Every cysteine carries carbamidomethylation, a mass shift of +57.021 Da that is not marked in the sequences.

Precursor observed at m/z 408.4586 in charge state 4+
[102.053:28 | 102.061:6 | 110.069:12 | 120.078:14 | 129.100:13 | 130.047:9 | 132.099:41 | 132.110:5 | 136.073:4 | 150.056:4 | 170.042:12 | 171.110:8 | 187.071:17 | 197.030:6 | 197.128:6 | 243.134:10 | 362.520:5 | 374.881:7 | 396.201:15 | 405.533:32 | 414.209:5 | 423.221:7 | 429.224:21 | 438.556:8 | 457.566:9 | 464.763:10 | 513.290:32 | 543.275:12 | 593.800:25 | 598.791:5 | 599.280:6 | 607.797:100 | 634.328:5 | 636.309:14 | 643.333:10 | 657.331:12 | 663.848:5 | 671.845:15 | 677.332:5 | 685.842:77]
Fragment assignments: y1 = 132.10; b3 = 414.21; b10++ = 543.28; b10+++ = 362.52; b11++ = 607.80; b11+++ = 405.53; b12++ = 657.33; b12+++ = 438.56; b13++ = 685.84; b13+++ = 457.57; y2-H2O = 243.13; b3-H2O = 396.20; b11-H2O++ = 598.79; b11-NH3++ = 599.28; b13-NH3++ = 677.33; internal GE = 187.07
Proposed sequence: RQEKGGSRGEEVGEL (probable, 90%)
PTMs: none
Formula: C65H111N23O26
Calculated mass: 1629.8071 Da
Bond coverage: 6 of 14
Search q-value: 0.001
Observed mass: 1629.805 Da

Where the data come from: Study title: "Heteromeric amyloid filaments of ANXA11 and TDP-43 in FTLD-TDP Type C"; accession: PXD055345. The sample material stems from Homo sapiens. Proteins were proteolysed with chymotrypsin. Mass spectrometer Q Exactive Plus, fragmentation HCD.